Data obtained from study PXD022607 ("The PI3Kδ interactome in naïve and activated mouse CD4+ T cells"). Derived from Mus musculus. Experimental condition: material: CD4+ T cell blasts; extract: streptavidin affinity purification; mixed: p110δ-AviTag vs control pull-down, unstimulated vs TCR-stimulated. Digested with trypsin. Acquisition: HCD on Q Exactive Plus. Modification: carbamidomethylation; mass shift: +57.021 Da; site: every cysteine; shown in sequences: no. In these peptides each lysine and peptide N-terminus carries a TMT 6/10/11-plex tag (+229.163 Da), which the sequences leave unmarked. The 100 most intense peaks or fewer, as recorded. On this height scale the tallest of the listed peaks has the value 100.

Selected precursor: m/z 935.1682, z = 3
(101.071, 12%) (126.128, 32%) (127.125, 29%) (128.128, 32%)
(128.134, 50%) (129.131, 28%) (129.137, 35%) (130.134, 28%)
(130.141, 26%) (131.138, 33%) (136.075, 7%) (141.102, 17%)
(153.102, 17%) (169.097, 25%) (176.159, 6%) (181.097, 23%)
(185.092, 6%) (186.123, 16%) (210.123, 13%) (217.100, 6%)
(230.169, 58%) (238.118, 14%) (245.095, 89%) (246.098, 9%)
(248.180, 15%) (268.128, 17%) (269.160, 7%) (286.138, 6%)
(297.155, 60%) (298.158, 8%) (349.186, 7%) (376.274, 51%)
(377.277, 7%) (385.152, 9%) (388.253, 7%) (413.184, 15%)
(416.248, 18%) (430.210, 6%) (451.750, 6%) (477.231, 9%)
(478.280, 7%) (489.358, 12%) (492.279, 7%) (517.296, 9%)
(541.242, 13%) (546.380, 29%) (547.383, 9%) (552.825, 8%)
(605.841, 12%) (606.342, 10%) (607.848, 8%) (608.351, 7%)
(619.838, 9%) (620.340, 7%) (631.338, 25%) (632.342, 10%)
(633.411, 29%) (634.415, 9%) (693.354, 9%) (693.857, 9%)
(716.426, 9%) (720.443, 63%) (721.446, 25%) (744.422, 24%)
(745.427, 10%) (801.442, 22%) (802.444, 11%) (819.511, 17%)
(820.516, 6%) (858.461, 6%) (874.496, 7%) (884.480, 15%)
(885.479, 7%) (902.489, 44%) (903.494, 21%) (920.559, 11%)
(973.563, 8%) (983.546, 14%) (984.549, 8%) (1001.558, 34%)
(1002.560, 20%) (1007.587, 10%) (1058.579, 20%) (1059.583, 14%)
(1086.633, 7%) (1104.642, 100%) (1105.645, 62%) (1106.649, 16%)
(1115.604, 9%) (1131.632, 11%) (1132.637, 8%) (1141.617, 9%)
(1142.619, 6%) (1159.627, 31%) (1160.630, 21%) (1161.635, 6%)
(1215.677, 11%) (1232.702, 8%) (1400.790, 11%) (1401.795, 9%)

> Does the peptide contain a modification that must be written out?
Yes, the peptide is modified: oxidation on M11.

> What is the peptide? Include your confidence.
WTNLGTVGTPM[Oxidation]PAQPSTVSSGLK
Posterior probability: 0.99

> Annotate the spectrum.
y9	1104.642
int PM[Oxidation]	245.095
y5	720.443
y9 iso1	1105.645
int PAQ	297.155
cleaved tag	230.169
y1	376.274
reporter	128.134
b6	902.489
reporter	129.137
b7	1001.558
reporter	131.138
reporter	126.128
reporter	128.128
b9	1159.627
reporter	127.125
y4	633.411
y3	546.380
reporter	129.131
reporter	130.134
reporter	130.141
y5 iso1	721.446
b3	631.338
int PA	169.097
b4	744.422
b5	801.442
b6 iso1	903.494
b9 iso1	1160.630
b8	1058.579
b7 iso1	1002.560
b1	416.248
int PST-H2O	268.128
y6	819.511
int PA-CO	141.102
y9 iso2	1106.649
int PM[Oxidation]PA	413.184
b6-H2O	884.480
b8 iso1	1059.583
b7-H2O	983.546
int PM[Oxidation]PAQ	541.242
immonium Q	101.071
y2	489.358
a9	1131.632
y10-NH3	1215.677
b5 iso1	802.444
y12	1400.790
y7	920.559
b4 iso1	745.427
b3 iso1	632.342
y8	1007.587
b2	517.296
a4	716.426
b9-H2O	1141.617
int PM[Oxidation] iso1	246.098
y12 iso1	1401.795
y3 iso1	547.383
y4 iso1	634.415
int PAQ iso1	298.158
a7	973.563
b7-H2O iso1	984.549
y9++	552.825
a9 iso1	1132.637
y10-H2O++	607.848
y10	1232.702
b6-H2O iso1	885.479
a6	874.496
y1 iso1	377.277
y9-H2O	1086.633
a1	388.253
y10-H2O++ iso1	608.351
b9 iso2	1161.635
b9-H2O iso1	1142.619
int PS	185.092
int PST	286.138
int PM[Oxidation]-CO	217.100
y6 iso1	820.516

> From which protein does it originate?
Amyloid beta A4 precursor protein-binding family B member 1-interacting protein (Apbb1ip, Q8R5A3), residues 443 to 465.